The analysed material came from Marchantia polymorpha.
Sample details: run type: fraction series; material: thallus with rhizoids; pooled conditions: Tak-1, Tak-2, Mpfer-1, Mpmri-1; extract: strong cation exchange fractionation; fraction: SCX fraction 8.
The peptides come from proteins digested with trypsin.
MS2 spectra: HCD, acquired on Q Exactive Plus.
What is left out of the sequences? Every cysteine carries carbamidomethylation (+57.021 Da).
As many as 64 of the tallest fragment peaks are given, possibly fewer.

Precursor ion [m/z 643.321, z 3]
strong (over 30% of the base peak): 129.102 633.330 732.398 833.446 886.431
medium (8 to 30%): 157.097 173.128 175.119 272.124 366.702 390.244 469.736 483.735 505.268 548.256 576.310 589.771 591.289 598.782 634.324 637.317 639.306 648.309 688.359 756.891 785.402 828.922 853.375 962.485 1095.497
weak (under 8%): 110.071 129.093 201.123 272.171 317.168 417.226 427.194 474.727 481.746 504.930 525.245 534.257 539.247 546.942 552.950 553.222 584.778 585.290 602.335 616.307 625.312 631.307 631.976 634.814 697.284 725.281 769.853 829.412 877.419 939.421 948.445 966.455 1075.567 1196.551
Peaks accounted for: 175.119 y1 +R, 390.244 y3 +SK, 505.268 y4 +D, 576.310 y5 +A, 633.330 y6 +G, 317.168 y6++, 732.398 y7 +V, 366.702 y7++, 833.446 y8 +T, 417.226 y8++, 962.485 y9 +E, 481.746 y9++, 1075.567 y10 +I, 602.335 y11++ +K, 688.359 y13++ +GD, 756.891 y14++ +H, 785.402 y15++ +G, 828.922 y16++ +S, 552.950 y16+++, 886.431 y17++ +D, 591.289 y17+++, 157.097 b2 +GV, 272.124 b3 +D, 725.281 b8, 853.375 b9 +K, 427.194 b9++, 966.455 b10 +I, 483.735 b10++, 1095.497 b11 +E, 548.256 b11++, 1196.551 b12 +T, 598.782 b12++, 648.309 b13++ +V, 769.853 b16++ +GAD, 877.419 b18++ +SK, 616.307 y6-NH3, 948.445 b10-H2O, 474.727 b10-H2O++, 539.247 b11-H2O++, 589.771 b12-H2O++, 639.306 b13-H2O++, 129.102 a2, 697.284 a8, 637.317 prec-H2O+++, 173.128 internal-TV-CO, 201.123 internal-TV, 110.071 immonium H
Ranked matches:
#1 GVDSGHGDKIETVGADSKR	0.99
Mods: none
Formula: C78H130N26O31
Explained intensity: 86%
Precursor neutral mass: 1926.941 Da
Order taken from the database: G1-V2, G7-D8, S17-K18